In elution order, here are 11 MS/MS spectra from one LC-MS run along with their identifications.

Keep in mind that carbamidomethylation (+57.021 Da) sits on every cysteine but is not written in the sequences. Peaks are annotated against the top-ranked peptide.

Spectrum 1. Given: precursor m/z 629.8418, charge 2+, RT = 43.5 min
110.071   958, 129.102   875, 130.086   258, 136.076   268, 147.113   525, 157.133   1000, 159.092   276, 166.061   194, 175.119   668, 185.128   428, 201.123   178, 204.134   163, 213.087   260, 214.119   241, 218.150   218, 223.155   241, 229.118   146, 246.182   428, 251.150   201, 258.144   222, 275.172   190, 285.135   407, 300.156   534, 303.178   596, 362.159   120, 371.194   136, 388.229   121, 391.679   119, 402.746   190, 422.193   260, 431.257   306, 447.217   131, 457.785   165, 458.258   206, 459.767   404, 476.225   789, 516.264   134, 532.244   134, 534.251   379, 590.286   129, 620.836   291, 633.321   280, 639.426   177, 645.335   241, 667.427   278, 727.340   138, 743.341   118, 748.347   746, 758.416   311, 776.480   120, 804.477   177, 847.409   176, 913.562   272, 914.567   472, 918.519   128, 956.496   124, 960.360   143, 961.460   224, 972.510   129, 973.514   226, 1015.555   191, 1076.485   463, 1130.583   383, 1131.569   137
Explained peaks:
175.119  y1
303.178  y2
532.244  y4
645.335  y5
758.416  y6
1015.555  y9
1130.583  y10
956.496  b9
371.194  y6-NH3++
620.836  parent-H2O++
Top candidate: KDGSILINDQR
Confidence in the match: very strong

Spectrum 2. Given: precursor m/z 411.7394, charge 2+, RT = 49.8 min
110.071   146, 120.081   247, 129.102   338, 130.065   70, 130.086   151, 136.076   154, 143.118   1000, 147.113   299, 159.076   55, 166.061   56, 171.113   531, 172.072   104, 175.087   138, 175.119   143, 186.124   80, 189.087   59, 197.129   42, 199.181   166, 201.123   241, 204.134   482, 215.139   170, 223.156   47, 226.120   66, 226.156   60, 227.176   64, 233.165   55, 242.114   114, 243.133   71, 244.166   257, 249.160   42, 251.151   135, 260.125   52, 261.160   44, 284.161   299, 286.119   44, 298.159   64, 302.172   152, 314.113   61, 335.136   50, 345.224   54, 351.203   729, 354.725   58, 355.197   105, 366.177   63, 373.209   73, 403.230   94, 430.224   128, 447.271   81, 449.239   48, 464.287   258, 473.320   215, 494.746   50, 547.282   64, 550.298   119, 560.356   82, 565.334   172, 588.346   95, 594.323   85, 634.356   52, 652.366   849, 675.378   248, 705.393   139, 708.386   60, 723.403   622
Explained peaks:
147.113  y1
204.134  y2
351.203  y3
464.287  y4
565.334  y5
652.366  y6
723.403  y7
171.113  b2
129.102  y1-H2O
130.086  y1-NH3
186.124  y2-H2O
634.356  y6-H2O
705.393  y7-H2O
143.118  a2
403.230  parent-NH3++
159.076  internal AS
189.087  internal ST
197.129  internal TL-H2O
215.139  internal TL
233.165  internal LF-CO
242.114  internal AST-H2O
260.125  internal AST
261.160  internal LF
284.161  internal STL-H2O
302.172  internal STL
373.209  internal ASTL
449.239  internal STLF
120.081  imm(F)
Top candidate: VASTLFGK
Confidence in the match: very strong

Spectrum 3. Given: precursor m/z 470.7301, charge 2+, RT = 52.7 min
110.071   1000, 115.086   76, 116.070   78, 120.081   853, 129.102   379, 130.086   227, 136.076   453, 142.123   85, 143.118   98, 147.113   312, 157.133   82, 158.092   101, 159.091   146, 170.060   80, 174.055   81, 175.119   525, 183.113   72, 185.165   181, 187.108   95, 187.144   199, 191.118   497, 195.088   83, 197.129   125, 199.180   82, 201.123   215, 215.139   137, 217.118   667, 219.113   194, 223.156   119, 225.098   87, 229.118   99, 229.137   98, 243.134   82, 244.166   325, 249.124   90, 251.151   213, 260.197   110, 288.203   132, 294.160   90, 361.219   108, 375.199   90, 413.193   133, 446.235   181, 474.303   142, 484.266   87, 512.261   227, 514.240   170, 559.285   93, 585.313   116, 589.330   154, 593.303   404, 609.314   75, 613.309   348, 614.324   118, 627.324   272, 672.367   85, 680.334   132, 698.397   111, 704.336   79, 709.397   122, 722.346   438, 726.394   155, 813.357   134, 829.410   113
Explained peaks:
175.119  y1
375.199  y3
446.235  y4
593.303  y5
722.346  y6
219.113  b2
158.092  y1-NH3
704.336  y6-H2O
191.118  a2
120.081  imm(F)
Top candidate: AFEFAAER
Confidence in the match: very strong

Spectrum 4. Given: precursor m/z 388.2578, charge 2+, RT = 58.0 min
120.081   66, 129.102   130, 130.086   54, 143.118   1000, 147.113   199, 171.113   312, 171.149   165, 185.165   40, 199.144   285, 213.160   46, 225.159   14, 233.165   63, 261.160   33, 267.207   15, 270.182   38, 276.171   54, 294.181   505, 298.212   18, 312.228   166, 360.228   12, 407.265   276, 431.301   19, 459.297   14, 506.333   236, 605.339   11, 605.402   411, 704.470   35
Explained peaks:
147.113  y1
294.181  y2
407.265  y3
506.333  y4
605.402  y5
704.470  y6
171.113  b2
270.182  b3
129.102  y1-H2O
130.086  y1-NH3
276.171  y2-H2O
143.118  a2
171.149  internal VV-CO
185.165  internal VI-CO
199.144  internal VV
213.160  internal VI
233.165  internal IF-CO
261.160  internal IF
298.212  internal VVV
312.228  internal VVI
360.228  internal VIF
459.297  internal VVIF
120.081  imm(F)
Top candidate: AVVVIFK
Confidence in the match: very strong

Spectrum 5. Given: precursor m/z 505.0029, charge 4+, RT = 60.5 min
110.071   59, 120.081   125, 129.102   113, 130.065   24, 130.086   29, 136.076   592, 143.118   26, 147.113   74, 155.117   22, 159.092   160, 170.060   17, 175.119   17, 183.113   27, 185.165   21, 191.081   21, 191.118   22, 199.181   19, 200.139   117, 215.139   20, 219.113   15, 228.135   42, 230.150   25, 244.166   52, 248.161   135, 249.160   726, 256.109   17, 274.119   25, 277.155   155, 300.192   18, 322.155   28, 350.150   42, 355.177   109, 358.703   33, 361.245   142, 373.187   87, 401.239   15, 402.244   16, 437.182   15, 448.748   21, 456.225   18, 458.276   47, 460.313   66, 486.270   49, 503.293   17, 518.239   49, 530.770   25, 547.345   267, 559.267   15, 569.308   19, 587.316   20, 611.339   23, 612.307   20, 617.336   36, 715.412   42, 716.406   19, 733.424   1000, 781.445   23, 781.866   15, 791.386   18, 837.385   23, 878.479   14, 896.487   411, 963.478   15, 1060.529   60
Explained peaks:
147.113  y1
963.478  y8
1060.529  y9
530.770  y9++
781.866  y13++
228.135  b2
129.102  y1-H2O
130.086  y1-NH3
837.385  y14-NH3++
200.139  a2
110.071  imm(H)
120.081  imm(F)
Top candidate: NLVQSFMHPPVDDDFKK
Confidence in the match: strong
Probable co-eluting peptide: IYWSVITK, charge 2, m/z 505.29; its peaks: y2 248.161, b2 277.155, y3 361.245, y4 460.313, y5 547.345, y6 733.424, y7 896.487

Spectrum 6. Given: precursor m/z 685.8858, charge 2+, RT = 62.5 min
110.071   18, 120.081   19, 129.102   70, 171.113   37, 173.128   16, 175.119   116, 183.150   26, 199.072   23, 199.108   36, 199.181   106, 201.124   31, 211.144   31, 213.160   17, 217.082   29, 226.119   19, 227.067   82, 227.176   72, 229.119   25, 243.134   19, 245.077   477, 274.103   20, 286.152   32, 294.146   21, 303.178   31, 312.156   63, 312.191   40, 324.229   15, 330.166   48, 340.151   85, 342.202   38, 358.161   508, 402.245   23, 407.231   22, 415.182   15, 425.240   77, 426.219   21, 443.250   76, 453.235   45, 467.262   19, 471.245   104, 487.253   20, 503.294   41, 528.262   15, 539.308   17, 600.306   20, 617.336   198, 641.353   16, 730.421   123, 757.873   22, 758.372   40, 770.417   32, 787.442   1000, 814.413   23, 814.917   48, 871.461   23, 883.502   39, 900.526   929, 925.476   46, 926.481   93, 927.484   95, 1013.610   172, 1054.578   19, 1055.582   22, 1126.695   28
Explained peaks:
175.119  y1
303.178  y2
402.245  y3
503.294  y4
617.336  y5
730.421  y6
787.442  y7
900.526  y8
1013.610  y9
1126.695  y10
245.077  b2
358.161  b3
471.245  b4
641.353  b6
286.152  y2-NH3
600.306  y5-NH3
770.417  y7-NH3
883.502  y8-NH3
227.067  b2-H2O
340.151  b3-H2O
453.235  b4-H2O
217.082  a2
330.166  a3
443.250  a4
171.113  internal LG
173.128  internal TV-CO
199.181  internal LI-CO
201.124  internal TV
227.176  internal LI
229.119  internal DL
342.202  internal DLI
Top candidate: EDLILGINTVQR
Confidence in the match: very strong

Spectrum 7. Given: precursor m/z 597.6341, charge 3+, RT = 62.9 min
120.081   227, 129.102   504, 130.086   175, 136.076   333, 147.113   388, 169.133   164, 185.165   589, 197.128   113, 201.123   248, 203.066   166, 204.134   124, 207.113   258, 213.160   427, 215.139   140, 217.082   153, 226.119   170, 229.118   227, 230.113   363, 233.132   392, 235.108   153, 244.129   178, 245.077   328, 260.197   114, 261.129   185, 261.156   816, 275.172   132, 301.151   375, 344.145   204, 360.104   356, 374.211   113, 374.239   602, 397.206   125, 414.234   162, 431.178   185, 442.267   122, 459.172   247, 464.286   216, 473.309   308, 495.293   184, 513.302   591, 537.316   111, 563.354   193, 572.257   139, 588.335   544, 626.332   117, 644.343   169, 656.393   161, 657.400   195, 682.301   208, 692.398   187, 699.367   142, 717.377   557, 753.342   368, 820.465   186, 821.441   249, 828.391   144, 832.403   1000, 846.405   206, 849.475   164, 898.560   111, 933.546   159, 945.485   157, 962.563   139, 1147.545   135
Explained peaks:
147.113  y1
261.156  y2
374.239  y3
473.309  y4
588.335  y5
717.377  y6
832.403  y7
945.485  y8
1147.545  y10
213.160  b2
442.267  b4
513.302  b5
644.343  b6
846.405  b8
129.102  y1-H2O
130.086  y1-NH3
244.129  y2-NH3
699.367  y6-H2O
495.293  b5-H2O
626.332  b6-H2O
828.391  b8-H2O
185.165  a2
197.128  internal LT-H2O
201.123  internal DL-CO
203.066  internal SD
215.139  internal LT
217.082  internal DE-CO
229.118  internal DL
230.113  internal TQ
245.077  internal DE
301.151  internal TQA
344.145  internal DLD
360.104  internal DED
414.234  internal LTQA
431.178  internal SDLD
459.172  internal DEDV
Top candidate: VLTQAMSDLDEDVLNK
Confidence in the match: very strong

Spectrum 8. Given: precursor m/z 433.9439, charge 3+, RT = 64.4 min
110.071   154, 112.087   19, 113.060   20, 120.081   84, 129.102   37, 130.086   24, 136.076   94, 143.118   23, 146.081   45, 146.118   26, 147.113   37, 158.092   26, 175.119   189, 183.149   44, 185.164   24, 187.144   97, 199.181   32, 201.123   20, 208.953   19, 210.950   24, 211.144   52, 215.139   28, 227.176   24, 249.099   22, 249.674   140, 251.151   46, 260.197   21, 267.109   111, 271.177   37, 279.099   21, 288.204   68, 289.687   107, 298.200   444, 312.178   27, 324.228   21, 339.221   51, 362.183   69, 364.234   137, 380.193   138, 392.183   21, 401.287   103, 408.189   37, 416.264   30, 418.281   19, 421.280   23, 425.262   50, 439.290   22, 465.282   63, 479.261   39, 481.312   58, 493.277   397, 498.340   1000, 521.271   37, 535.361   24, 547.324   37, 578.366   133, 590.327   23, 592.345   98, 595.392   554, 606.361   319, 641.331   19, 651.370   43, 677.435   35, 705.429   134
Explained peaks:
175.119  y1
288.204  y2
401.287  y3
498.340  y4
249.674  y4++
595.392  y5
298.200  y5++
227.176  b2
364.234  b3
493.277  b4
606.361  b5
705.429  b6
158.092  y1-NH3
271.177  y2-NH3
481.312  y4-NH3
578.366  y5-NH3
289.687  y5-NH3++
677.435  y6-NH3
339.221  y6-NH3++
199.181  a2
465.282  a4
183.149  internal PL-CO
211.144  internal PL
249.099  internal HE-H2O
251.151  internal LH
267.109  internal HE
324.228  internal PLL
362.183  internal LHE-H2O
380.193  internal LHE
421.280  internal PPLL
479.261  internal HELV
110.071  imm(H)
112.087  imm(R-NH3)
Top candidate: LLHELVPPLLR
Confidence in the match: very strong

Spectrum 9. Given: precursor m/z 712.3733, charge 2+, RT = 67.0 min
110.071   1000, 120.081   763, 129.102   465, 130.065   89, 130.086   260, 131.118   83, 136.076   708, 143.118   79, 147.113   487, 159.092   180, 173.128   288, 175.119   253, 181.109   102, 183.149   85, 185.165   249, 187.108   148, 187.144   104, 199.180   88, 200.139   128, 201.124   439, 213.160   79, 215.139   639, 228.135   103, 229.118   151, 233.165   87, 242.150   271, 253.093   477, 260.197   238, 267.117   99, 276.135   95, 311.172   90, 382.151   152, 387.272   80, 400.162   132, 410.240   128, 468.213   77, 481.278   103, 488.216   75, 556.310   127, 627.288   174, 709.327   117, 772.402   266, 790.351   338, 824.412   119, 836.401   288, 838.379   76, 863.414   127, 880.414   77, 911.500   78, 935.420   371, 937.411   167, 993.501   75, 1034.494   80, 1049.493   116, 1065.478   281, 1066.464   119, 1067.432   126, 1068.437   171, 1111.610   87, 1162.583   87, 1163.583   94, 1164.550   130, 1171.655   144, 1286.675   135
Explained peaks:
147.113  y1
260.197  y2
911.500  y7
1171.655  y9
1286.675  y10
253.093  b2
400.162  b3
627.288  b5
790.351  b6
1065.478  b8
1164.550  b9
129.102  y1-H2O
130.086  y1-NH3
382.151  b3-H2O
185.165  internal VI-CO
200.139  internal LN-CO
213.160  internal VI
228.135  internal LN
276.135  internal FQ
110.071  imm(H)
120.081  imm(F)
136.076  imm(Y)
Top candidate: HDFLNYFQVIK
Confidence in the match: very strong

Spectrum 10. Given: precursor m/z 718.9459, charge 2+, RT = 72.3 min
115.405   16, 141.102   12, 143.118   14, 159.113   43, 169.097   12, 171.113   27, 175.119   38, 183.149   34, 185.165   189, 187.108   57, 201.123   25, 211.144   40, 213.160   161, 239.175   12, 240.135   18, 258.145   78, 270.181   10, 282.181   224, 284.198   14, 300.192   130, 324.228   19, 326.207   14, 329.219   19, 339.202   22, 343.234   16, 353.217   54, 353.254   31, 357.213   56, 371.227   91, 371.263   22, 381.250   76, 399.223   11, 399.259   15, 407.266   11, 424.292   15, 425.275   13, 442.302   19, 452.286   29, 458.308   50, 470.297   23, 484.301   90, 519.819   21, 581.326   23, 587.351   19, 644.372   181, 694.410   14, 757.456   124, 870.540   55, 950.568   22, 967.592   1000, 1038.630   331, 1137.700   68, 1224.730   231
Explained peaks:
175.119  y1
458.308  y4
587.351  y5
644.372  y6
757.456  y7
870.540  y8
967.592  y9
484.301  y9++
1038.630  y10
519.819  y10++
1137.700  y11
1224.730  y12
213.160  b2
300.192  b3
399.259  b4
470.297  b5
950.568  y9-NH3
282.181  b3-H2O
381.250  b4-H2O
452.286  b5-H2O
185.165  a2
371.263  a4
442.302  a5
141.102  internal AP-CO
143.118  internal VA-CO
159.113  internal SV-CO
169.097  internal AP
171.113  internal VA
183.149  internal PL-CO
187.108  internal SV
201.123  internal LS
211.144  internal PL
240.135  internal SVA-H2O
258.145  internal SVA
284.198  internal LLG
324.228  internal PLL
371.227  internal LSVA
581.326  internal PLLGEA
Top candidate: VLSVAPLLGEAIVR
Confidence in the match: very strong

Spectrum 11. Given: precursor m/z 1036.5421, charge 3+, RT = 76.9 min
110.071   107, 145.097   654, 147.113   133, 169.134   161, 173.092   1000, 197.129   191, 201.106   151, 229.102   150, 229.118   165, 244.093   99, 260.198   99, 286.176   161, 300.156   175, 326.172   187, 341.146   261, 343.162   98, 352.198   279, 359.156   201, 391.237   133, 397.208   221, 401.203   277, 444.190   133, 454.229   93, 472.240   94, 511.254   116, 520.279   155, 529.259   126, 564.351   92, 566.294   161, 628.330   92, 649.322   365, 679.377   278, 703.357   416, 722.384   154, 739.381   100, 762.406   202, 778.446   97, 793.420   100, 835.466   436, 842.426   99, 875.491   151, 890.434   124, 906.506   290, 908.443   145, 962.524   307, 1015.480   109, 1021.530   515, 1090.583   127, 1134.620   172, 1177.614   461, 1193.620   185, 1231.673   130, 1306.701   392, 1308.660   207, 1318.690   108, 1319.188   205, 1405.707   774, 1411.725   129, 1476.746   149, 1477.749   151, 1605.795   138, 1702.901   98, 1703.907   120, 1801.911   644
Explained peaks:
147.113  y1
260.198  y2
391.237  y3
520.279  y4
649.322  y5
762.406  y6
875.491  y7
962.524  y8
1090.583  y9
1177.614  y10
1308.660  y11
1405.707  y12
703.357  y12++
1476.746  y13
1605.795  y14
1801.911  y16
1318.690  y24++
1411.725  y26++
173.092  b2
286.176  b3
401.203  b4
472.240  b5
529.259  b6
628.330  b7
842.426  b9
1193.620  b12
1306.701  b13
1702.901  b17
454.229  b5-H2O
511.254  b6-H2O
145.097  a2
169.134  internal PV-CO
197.129  internal PV
201.106  internal PM-CO
229.102  internal PM
229.118  internal ID
244.093  internal DAG
300.156  internal AID
326.172  internal PVE
343.162  internal DAGV
352.198  internal ITH
397.208  internal PVEA
444.190  internal PMSQ
110.071  imm(H)
1319.188  y24++ 13C
1477.749  y13 13C
1703.907  b17 13C
Top candidate: TAIDAGVDVITHIPVEAPMSQSLIEEMLK
Confidence in the match: very strong

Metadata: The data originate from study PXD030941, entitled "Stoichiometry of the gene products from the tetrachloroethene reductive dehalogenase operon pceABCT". The sample was sourced from Dehalobacter restrictus. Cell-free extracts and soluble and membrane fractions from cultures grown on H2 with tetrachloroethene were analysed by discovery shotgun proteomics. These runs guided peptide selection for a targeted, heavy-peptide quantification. The proteins underwent trypsin digestion. Precursors were fragmented using HCD; instrument: Orbitrap Exploris 480.